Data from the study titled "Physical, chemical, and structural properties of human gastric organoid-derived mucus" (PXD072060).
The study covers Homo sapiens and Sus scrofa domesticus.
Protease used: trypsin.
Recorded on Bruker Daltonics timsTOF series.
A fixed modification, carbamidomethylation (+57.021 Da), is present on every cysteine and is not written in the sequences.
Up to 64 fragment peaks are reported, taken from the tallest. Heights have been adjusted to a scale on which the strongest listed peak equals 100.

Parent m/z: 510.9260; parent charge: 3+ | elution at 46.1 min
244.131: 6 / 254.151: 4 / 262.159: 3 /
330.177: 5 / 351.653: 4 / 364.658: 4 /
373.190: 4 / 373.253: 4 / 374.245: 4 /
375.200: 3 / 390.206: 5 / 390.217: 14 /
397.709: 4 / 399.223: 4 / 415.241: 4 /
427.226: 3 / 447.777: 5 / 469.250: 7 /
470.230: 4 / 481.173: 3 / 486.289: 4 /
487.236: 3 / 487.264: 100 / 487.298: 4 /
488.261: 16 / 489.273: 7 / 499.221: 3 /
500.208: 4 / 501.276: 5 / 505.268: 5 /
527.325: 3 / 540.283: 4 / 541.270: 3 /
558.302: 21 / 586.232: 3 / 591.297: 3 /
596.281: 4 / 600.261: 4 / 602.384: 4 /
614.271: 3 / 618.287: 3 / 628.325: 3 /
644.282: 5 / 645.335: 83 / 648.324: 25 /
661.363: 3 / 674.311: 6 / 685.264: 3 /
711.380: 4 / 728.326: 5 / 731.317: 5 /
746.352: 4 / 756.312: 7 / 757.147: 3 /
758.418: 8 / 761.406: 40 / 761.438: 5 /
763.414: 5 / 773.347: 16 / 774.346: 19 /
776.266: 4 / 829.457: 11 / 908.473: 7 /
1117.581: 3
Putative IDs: {"QLGCGWAISAPGSAR": 0.90}
PTMs: only the fixed ones
Calculated monoisotopic mass: 1529.7409 Da
Explained intensity: 45%
Backbone bonds with an ion: 5 of 14
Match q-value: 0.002
Peak annotations:
244.131: 6 (?) / 254.151: 4 (?) / 262.159: 3 (?) /
330.177: 5 (?) / 351.653: 4 (?) / 364.658: 4 (?) /
373.190: 4 (?) / 373.253: 4 (?) / 374.245: 4 (?) /
375.200: 3 (?) / 390.206: 5 (?) / 390.217: 14 (?) /
397.709: 4 (?) / 399.223: 4 (?) / 415.241: 4 (?) /
427.226: 3 (?) / 447.777: 5 (?) / 469.250: 7 (y5-H2O) /
470.230: 4 (?) / 481.173: 3 (?) / 486.289: 4 (?) /
487.236: 3 (?) / 487.264: 100 (y5) / 487.298: 4 (?) /
488.261: 16 (?) / 489.273: 7 (?) / 499.221: 3 (?) /
500.208: 4 (?) / 501.276: 5 (?) / 505.268: 5 (?) /
527.325: 3 (?) / 540.283: 4 (?) / 541.270: 3 (y6-NH3) /
558.302: 21 (y6) / 586.232: 3 (?) / 591.297: 3 (?) /
596.281: 4 (?) / 600.261: 4 (?) / 602.384: 4 (?) /
614.271: 3 (?) / 618.287: 3 (?) / 628.325: 3 (?) /
644.282: 5 (?) / 645.335: 83 (y7) / 648.324: 25 (?) /
661.363: 3 (?) / 674.311: 6 (?) / 685.264: 3 (?) /
711.380: 4 (?) / 728.326: 5 (?) / 731.317: 5 (?) /
746.352: 4 (?) / 756.312: 7 (b7-NH3) / 757.147: 3 (?) /
758.418: 8 (y8) / 761.406: 40 (?) / 761.438: 5 (?) /
763.414: 5 (?) / 773.347: 16 (b7) / 774.346: 19 (?) /
776.266: 4 (?) / 829.457: 11 (y9) / 908.473: 7 (?) /
1117.581: 3 (?)